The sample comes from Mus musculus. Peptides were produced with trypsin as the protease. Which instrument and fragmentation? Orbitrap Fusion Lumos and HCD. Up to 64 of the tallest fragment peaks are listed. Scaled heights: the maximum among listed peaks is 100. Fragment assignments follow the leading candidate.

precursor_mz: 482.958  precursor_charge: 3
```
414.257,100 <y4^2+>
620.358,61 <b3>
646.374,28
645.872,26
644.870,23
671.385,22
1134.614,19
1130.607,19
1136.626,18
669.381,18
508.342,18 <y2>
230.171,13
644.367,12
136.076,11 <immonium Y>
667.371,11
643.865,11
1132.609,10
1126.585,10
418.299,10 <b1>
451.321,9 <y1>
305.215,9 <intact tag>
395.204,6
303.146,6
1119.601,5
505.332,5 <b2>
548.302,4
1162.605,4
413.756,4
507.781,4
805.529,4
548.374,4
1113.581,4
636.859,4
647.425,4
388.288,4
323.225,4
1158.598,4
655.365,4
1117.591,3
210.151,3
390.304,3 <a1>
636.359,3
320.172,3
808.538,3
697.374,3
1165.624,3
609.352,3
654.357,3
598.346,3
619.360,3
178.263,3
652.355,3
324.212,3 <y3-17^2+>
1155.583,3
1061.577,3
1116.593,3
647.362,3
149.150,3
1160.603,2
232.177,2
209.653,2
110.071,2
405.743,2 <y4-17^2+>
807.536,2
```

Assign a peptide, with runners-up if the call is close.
{"[+304.2071]-LSDYRGK[+304.2071]": 0.98}

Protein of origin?
Peroxiredoxin-2 (Prdx2, Q61171), residues 30 to 36.

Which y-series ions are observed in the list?
y1, y2 and y4.

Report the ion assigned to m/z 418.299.
The peak at m/z 418.299 comes from b1, that is, the first residue (L), charge 1+.

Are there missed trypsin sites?
Count: 1. Location: after R5.